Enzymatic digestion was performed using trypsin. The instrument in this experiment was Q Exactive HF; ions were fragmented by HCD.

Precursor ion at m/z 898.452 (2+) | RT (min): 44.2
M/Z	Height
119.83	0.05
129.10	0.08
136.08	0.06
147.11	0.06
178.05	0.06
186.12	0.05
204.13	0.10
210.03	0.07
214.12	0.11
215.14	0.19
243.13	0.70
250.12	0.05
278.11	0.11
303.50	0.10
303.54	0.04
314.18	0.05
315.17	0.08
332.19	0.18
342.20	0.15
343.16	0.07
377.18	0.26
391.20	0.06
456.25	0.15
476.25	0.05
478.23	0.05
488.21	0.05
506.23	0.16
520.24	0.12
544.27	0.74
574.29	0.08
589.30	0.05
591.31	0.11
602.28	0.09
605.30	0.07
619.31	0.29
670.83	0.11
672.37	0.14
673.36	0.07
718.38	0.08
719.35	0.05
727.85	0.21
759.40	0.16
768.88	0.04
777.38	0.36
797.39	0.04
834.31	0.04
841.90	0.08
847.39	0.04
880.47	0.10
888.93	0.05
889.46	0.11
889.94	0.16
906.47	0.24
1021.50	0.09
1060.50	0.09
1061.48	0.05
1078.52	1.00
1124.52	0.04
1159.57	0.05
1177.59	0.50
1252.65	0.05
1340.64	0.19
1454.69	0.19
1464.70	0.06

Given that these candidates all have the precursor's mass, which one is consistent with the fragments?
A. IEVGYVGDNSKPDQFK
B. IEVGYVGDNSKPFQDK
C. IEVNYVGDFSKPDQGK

C, namely IEVNYVGDFSKPDQGK.

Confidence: 0.99
Fragment ions: {"y1-H2O": 129.10, "Imm-Y": 136.08, "y1": 147.11, "y2-H2O": 186.12, "y2": 204.13, "int(VN)": 214.12, "a2": 215.14, "b2": 243.13, "int(NY-CO)": 250.12, "int(NY)": 278.11, "y3-H2O": 314.18, "y3-NH3": 315.17, "y3": 332.19, "b3": 342.20, "int(EVN)": 343.16, "int(VNY)": 377.18, "b4": 456.25, "int(VNYV)": 476.25, "int(DFSK)": 478.23, "int(EVNY)": 506.23, "y5": 544.27, "y11++": 589.30, "a5": 591.31, "b5-NH3": 602.28, "b5": 619.31, "y12++": 670.83, "y6": 672.37, "b6": 718.38, "y13++": 727.85, "y7": 759.40, "y14-NH3++": 768.88, "y14++": 777.38, "y15++": 841.90, "precursor-NH3++": 889.94, "y8": 906.47, "y9": 1021.50, "y10-H2O": 1060.50, "y10-NH3": 1061.48, "y10": 1078.52, "b10": 1124.52, "y11-H2O": 1159.57, "y11": 1177.59, "y12": 1340.64, "y13": 1454.69, "b13": 1464.70}